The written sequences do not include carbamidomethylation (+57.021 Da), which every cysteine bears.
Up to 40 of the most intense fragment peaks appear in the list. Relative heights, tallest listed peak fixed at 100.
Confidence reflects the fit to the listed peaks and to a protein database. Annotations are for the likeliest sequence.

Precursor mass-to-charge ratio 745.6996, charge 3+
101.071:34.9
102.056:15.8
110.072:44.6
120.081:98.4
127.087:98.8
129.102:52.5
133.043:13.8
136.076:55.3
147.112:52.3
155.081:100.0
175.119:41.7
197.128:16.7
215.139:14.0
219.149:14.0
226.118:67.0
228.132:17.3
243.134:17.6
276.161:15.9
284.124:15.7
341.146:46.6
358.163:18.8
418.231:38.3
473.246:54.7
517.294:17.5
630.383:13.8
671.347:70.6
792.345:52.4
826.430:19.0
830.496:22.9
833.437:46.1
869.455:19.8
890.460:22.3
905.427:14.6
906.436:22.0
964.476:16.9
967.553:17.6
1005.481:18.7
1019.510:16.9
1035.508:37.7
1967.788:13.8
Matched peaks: {"y1 +K": 147.112, "y4 +AAE": 418.231, "y5 +V": 517.294, "y6 +L": 630.383, "y8 +SL": 830.496, "y9 +H": 967.553, "y16(2+)": 826.430, "y18(2+) +GA": 890.460, "y20(2+) +DD": 1005.481, "b2 +GP": 155.081, "b3 +A": 226.118, "b4 +D": 341.146, "y1-H2O": 129.102, "a2": 127.087, "int(LE-CO)": 215.139, "int(LE)": 243.134, "int(PAD)": 284.124, "Imm-Q": 101.071, "Imm-E": 102.056, "Imm-H": 110.072}
Likeliest peptide: GPADDGAGAQADLEHSLLVAAEK
Confidence: high
Lower-ranked matches: -
PTMs: none | Calculated monoisotopic mass: 2234.0815 Da | Error: -2.0 ppm | Intensity explained: 53% | Bond coverage: 11 of 22 | Precursor neutral mass: 2234.077 Da | Order not shown by the fragments: G1-P2, G6-A7, G8-E14, S16-L17, A20-E22

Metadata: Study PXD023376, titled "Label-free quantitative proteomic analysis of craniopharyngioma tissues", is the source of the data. The sample under study is from Homo sapiens. Experimental condition: material: tumor tissue; clinical group: adamantinomatous craniopharyngioma. Digestion protease: trypsin. Recorded with HCD fragmentation (instrument: Q Exactive Plus).